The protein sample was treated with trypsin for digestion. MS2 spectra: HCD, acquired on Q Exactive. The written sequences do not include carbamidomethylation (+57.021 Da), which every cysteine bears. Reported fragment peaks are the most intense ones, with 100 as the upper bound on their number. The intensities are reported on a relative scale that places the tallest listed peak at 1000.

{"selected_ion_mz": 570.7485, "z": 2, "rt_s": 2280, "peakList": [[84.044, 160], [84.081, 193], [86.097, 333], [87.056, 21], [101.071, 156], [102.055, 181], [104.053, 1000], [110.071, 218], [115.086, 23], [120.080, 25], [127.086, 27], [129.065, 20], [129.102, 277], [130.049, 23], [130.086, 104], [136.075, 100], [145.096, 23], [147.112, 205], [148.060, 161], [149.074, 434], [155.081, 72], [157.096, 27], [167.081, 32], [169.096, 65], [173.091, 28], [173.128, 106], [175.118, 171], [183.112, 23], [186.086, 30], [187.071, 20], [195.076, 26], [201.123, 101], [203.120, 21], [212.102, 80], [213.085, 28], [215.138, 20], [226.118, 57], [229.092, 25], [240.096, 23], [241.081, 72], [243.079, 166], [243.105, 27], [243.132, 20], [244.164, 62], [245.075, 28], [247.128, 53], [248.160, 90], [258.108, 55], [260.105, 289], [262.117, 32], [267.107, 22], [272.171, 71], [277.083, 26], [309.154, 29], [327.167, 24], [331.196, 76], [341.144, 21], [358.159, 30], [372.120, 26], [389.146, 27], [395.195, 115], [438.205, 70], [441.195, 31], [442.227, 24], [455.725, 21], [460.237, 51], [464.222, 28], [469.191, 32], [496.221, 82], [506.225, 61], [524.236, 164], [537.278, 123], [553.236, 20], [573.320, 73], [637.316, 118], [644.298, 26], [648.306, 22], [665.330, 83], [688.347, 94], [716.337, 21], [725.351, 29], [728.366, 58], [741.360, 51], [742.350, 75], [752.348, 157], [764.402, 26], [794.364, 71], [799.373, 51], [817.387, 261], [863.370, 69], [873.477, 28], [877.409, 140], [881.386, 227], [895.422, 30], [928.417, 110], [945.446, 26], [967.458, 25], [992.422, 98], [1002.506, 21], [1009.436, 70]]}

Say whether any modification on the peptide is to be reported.
Yes, the peptide carries oxidation on M7.

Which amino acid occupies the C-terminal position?
The residue is lysine (K).

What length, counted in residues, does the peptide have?
Peptide length = 9 residues.

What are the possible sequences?
MQEDIEM[+15.9949]TK
Confidence: almost certain

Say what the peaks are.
{"imm(M)": 104.053, "imm(L/I)": 86.097, "b2": 260.105, "y1-H2O": 129.102, "y7-CH4SO": 817.387, "y7": 881.386, "y1": 147.112, "imm(K-NH3)": 84.081, "imm(E)": 102.055, "b2-NH3": 243.079, "y4": 524.236, "imm(E-H2O)": 84.044, "y6": 752.348, "imm(Q)": 101.071, "y5": 637.316, "y3": 395.195, "y1-NH3": 130.086, "y8-NH3": 992.422, "y6-CH4SO": 688.347, "y2": 248.160, "y8-H2O²⁺": 496.221, "y3-CH4SO": 331.196, "y5-CH4SO": 573.320, "y8": 1009.436, "y7-H2O": 863.370, "y4-H2O": 506.225, "y4-CH4SO": 460.237, "y7²⁺": 441.195, "EDI internal": 358.159, "b3": 389.146, "b3-NH3": 372.120, "y8-CH4SO": 945.446}

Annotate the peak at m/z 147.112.
The peak at m/z 147.112 is assigned to y1, which represents the last residue (K), charge 1+.

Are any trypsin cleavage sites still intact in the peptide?
Missed sites: 0.